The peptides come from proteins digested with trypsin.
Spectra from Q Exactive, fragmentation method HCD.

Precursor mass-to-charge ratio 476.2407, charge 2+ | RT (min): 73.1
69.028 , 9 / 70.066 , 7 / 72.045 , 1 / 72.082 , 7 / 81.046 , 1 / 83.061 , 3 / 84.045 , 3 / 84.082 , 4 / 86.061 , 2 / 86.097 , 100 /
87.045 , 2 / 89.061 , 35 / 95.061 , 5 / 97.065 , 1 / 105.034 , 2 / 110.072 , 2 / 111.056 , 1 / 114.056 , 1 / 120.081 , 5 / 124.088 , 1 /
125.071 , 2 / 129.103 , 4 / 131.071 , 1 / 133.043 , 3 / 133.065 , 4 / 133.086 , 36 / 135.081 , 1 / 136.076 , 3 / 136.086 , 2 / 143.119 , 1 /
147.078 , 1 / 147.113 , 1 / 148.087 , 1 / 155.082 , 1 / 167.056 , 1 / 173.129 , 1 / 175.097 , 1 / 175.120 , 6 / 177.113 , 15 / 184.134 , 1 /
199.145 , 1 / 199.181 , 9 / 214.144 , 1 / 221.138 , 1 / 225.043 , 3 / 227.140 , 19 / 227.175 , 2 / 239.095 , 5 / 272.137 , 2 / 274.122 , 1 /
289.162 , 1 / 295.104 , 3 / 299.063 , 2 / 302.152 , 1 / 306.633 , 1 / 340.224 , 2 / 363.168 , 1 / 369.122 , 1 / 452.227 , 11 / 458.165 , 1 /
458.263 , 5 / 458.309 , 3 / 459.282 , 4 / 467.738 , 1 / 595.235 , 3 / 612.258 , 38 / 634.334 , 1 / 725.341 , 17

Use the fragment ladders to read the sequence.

The precursor ion (m/z 476.2407, charge 2+) has a neutral mass of 950.467 Da.

The y ladder begins at 19.018 (water plus a proton) and is read from the C-terminus:
y1 175.120: +156.102 = R
y2 289.162: +114.042 = N
y3 452.227: +163.065 = Y
y4 612.258: +160.031 = C(+57.02)
y5 725.341: +113.083 = L/I
Beyond the last y ion, up to the whole peptide (MH+): 226.13 = a gap that this step does not resolve

Reading the b ions from the N-terminus, with a proton (1.007) as the start:
b1 114.056: +113.049 = A with the terminal +42.01
b2 227.140: +113.084 = L/I
b3 340.224: +113.084 = L/I

This spectrum was matched to [Acetyl]-ALLC[Carbamidomethyl]YNR, which has a computed mass of 950.464 Da. Caveat: nothing in these steps tells L from I.

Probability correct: 99%
Identified fragments:
86.06: a1
86.10: immonium L/I
114.06: b1
133.04: immonium C(cam)
136.08: immonium Y
175.12: y1
199.15: a2
199.18: int. LL-28
227.14: b2
227.18: int. LL
272.14: y2-17
274.12: int. LC[Carbamidomethyl]
289.16: y2
306.63: y4^2
340.22: b3
452.23: y3
595.24: y4-17
612.26: y4
725.34: y5